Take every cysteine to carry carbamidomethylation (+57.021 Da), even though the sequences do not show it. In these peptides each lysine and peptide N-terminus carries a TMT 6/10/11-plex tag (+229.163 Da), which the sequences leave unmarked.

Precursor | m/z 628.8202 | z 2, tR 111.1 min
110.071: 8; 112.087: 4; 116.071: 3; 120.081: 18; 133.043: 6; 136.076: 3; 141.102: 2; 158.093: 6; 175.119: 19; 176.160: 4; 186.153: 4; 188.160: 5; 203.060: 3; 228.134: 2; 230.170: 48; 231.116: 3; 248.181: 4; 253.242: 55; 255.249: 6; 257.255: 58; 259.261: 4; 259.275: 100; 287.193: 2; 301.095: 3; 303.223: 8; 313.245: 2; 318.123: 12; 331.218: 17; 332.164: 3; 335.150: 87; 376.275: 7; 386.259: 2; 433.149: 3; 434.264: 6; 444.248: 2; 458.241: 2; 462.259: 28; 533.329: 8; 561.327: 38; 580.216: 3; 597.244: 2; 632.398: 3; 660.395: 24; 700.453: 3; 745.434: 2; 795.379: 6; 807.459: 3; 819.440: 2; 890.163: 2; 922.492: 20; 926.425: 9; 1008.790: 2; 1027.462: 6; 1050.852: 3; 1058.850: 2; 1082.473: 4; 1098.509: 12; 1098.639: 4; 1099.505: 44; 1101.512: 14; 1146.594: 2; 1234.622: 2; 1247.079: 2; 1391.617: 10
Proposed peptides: {"TMVVFDCR": "very strong"}
Modifications: only the fixed ones; Calculated mass: 1255.6256 Da; Error: +0.2 ppm; Explained intensity: 49%; Residues the ladder does not order: none
Ions assigned: 112.087 imm. R-NH3 | 120.081 imm. F | 133.043 imm. C(cam) | 158.093 y1-NH3 | 175.119 y1 | 230.170 tag ion | 231.116 int MV | 303.223 a1 | 318.123 y2-NH3 | 331.218 b1 | 335.150 y2 | 433.149 y3-NH3 | 434.264 a2 | 444.248 b2-H2O | 462.259 b2 | 533.329 a3 | 561.327 b3 | 580.216 y4-NH3 | 597.244 y4 | 632.398 a4 | 660.395 b4 | 795.379 y6 | 807.459 b5 | 922.492 b6 | 926.425 y7

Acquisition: The sample was sourced from Mytilus galloprovincialis. Recorded for this sample: run type: fraction series; material: gills; mixed conditions: control, solvent control (acetone) and TDCPP 10 µg/L at 7 and 28 days; extract: high pH reversed-phase peptide fraction; fraction: fraction 6. The protease here was trypsin. Instrument of acquisition: LTQ Orbitrap Elite.